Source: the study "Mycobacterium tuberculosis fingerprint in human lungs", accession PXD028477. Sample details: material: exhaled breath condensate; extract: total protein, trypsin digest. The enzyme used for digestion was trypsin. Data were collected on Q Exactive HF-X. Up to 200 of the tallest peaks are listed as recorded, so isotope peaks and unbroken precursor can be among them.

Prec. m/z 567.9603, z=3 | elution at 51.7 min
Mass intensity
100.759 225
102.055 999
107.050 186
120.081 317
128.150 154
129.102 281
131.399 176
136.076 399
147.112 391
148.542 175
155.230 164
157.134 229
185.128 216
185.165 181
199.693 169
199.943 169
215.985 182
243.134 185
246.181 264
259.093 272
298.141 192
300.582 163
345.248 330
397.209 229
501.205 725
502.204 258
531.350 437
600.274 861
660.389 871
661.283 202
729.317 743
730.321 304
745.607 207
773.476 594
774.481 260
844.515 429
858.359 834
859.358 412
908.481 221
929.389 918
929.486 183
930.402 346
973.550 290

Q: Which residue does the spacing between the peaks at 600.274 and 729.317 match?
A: The interval measures 129.043 and matches glutamate (E), residue mass 129.043.

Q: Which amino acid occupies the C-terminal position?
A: Lysine, K.

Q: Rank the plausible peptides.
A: NRDDVEEALESVVVK
Assignment confidence: almost certain, 99%

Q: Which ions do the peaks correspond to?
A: 102.055 = immonium E; 129.102 = y1-H2O; 147.112 = y1; 157.134 = internal-AL-CO; 185.128 = internal-AL; 243.134 = internal-LE; 246.181 = y2; 259.093 = internal-EE; 345.248 = y3; 501.205 = b4; 502.204 = b4 iso1; 531.350 = y5; 600.274 = b5; 660.389 = y6; 729.317 = b6; 730.321 = b6 iso1; 773.476 = y7; 774.481 = y7 iso1; 844.515 = y8; 858.359 = b7; 859.358 = b7 iso1; 929.389 = b8; 973.550 = y9

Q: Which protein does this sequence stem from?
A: Phthiodiolone/phenolphthiodiolone dimycocerosates ketoreductase (Rv2951c, P9WIB7, Mycobacterium tuberculosis), residues 256 to 270.